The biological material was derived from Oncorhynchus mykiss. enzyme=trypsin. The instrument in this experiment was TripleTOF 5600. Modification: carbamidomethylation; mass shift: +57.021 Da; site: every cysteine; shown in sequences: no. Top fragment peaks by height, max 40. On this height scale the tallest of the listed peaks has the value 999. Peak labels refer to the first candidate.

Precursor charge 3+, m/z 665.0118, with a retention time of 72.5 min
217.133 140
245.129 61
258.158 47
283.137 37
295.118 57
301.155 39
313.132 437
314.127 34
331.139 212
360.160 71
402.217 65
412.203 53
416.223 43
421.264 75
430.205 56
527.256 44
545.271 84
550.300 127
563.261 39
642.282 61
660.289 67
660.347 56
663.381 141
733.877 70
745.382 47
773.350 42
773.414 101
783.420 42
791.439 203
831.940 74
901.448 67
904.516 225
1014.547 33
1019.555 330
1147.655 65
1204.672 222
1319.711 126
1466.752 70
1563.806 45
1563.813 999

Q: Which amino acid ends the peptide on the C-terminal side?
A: Arginine (R).

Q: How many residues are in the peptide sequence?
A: 17 residues long.

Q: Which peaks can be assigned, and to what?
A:
217.133 → internal PF-CO
245.129 → internal PF
313.132 → b3-H2O
331.139 → b3
412.203 → b4-H2O
421.264 → y3
430.205 → b4
527.256 → b5
545.271 → internal PFDGK
550.300 → y4
660.347 → y11++
663.381 → y5
733.877 → y12++
773.414 → y13-H2O++
791.439 → y6
831.940 → y14++
901.448 → b16-NH3++
904.516 → y7
1019.555 → y8
1147.655 → y9
1204.672 → y10
1319.711 → y11
1466.752 → y12
1563.813 → y13

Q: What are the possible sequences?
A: GSWVPFDGKDIQLEFVR (confidence 0.99)

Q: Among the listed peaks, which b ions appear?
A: b3, b4 and b5.

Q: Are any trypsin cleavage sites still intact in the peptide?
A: No cut occurred after K9, so the count is 1.